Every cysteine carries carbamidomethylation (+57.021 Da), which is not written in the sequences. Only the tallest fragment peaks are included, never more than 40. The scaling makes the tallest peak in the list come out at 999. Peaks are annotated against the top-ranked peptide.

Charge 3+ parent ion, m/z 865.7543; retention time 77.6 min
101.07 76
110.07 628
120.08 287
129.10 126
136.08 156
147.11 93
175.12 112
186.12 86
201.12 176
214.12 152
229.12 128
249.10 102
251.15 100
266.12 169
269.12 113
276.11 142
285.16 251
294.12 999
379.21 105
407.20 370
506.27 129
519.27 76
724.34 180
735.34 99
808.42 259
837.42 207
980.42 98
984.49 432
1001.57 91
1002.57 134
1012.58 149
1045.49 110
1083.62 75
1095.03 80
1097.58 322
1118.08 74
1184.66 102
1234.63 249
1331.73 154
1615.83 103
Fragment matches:
ion	m/z
y1 +R	175.12
y6	724.34
y7 +I	837.42
y8 +F	984.49
y9 +L	1097.58
y10 +H	1234.63
y14	1615.83
y14²⁺	808.42
y18²⁺	1045.49
y19²⁺ +V	1095.03
b2 +(+27.99)-QH	294.12
b3 +I	407.20
b4 +V	506.27
b6 +ND	735.34
b8 +MN	980.42
b2-H2O	276.11
a2	266.12
a3	379.21
internal VN-CO	186.12
internal VN	214.12
internal HI	251.15
internal NPG	269.12
internal GNL	285.16
internal PGNLH	519.27
Imm-Q	101.07
Imm-H	110.07
Imm-F	120.08
Imm-Y	136.08
Ranked matches:
1) (+27.99)-QHIVNDMNPGNLHLFINAYNSR [high]
Modified residues: formylation on the N-terminus
Precursor error: -1.5 ppm
Intensity explained: 81%
Bonds covered: 11 of 21
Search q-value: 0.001
Species: Homo sapiens
Observed mass: 2594.241 Da
Stretches of unproven order: Q1-H2, N5-D6, M7-N8, P9-L12, N17-S21

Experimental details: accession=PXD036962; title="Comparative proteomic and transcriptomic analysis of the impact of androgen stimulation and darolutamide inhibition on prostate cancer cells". The sample material stems from Homo sapiens. Sample details: strain: VCaP; material: prostate cancer cell line. The proteins were cleaved with trypsin. MS/MS on Q Exactive Plus, fragmentation by HCD.